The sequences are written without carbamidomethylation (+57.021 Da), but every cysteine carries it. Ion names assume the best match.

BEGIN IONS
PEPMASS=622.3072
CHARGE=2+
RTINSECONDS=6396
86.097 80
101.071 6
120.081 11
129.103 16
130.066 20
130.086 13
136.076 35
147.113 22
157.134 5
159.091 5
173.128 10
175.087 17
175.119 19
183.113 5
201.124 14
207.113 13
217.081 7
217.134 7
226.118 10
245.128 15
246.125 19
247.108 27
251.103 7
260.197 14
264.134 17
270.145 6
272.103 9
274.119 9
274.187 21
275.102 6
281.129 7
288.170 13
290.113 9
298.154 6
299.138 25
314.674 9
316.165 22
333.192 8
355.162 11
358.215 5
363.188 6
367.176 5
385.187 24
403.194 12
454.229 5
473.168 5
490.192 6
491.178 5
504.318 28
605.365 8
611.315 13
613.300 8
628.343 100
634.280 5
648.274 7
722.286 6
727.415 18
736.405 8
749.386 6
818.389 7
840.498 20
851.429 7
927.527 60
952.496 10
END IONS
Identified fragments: y1 +K at 147.113, y2 +I at 260.197, y4 +PF at 504.318, y5 +T at 605.365, y6 +M at 736.405, y7 +D at 851.429, y1-H2O at 129.103, y1-NH3 at 130.086, b2-H2O at 274.119, b2-NH3 at 275.102, b4-H2O at 490.192, b4-NH3 at 491.178, b6-H2O at 722.286, a1 at 101.071, a2 at 264.134, precursor-H2O++ at 613.300, PFI internal at 358.215, Imm-L/I at 86.097, Imm-F at 120.081, Imm-Y at 136.076
Likeliest peptide: QYTDMTPFIK
Confidence in the match: almost certain
Modifications: none
Calculated mass: 1242.5955 Da
Matched intensity: 32%
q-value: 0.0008
Protein match: Serine carboxypeptidase ctsa-1.1 (ctsa-1.1, P52717)
Protein positions: 368-377
Precursor neutral mass: 1242.600 Da
Stretches of unproven order: Q1-T3, P7-F8

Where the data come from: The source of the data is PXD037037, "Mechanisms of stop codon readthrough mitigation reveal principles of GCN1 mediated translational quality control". The study's record names Caenorhabditis elegans and Homo sapiens. Proteolysis: trypsin. Fragmentation was carried out by HCD, with Q Exactive HF as the instrument.